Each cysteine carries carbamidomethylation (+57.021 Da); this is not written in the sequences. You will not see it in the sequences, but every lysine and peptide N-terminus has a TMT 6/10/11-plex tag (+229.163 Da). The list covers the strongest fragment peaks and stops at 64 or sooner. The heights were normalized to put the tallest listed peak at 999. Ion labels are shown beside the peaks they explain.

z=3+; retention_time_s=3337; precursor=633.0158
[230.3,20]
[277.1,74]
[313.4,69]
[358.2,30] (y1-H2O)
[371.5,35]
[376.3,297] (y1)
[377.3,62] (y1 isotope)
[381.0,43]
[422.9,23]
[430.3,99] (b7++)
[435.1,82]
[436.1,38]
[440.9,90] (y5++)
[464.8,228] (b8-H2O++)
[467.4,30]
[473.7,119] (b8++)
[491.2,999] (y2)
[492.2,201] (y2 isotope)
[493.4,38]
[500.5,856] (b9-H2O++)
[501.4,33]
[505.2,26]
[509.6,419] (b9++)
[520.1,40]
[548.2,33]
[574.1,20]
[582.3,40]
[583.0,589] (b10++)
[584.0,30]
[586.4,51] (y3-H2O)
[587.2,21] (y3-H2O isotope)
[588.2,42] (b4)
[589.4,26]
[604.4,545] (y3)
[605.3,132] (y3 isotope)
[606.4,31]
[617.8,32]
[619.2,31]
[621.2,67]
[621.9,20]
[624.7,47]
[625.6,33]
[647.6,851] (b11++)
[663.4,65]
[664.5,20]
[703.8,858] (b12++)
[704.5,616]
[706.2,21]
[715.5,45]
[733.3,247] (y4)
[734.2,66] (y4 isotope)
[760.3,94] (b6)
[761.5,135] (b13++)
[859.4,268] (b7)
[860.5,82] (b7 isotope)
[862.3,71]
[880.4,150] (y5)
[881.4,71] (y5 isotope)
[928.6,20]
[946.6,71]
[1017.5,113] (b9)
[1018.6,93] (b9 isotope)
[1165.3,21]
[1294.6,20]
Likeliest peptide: ATGETAVSAFEIDK
Probability: 0.99
Formula: C78[13C]8H139N17[15N]2O28; Intensity explained: 80%; Cleavages seen: 9 of 13; Protein match: F-box only protein 9 (Fbxo9, Q8BK06); Residues: 403-416; Taxon: Mus musculus; Observed mass: 1896.026 Da; Residues whose order the peaks leave open: A1-E4, T5-A6

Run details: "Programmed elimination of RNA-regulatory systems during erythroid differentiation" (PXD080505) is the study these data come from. Species listed for the study: Homo sapiens and Mus musculus. Sorted reticulocytes lysed in urea, reduced/alkylated, chloroform-methanol precipitated, Trypsin/LysC digested, TMT labeled, pooled, basic pH reversed-phase fractionated (12 fractions), nanoLC on Accucore C18, Orbitrap Lumos/Ascend with FAIMS in SPS-MS3 mode. Protein cleavage by trypsin. Fragmented by CID. Fragment tolerance: 0.5 m/z.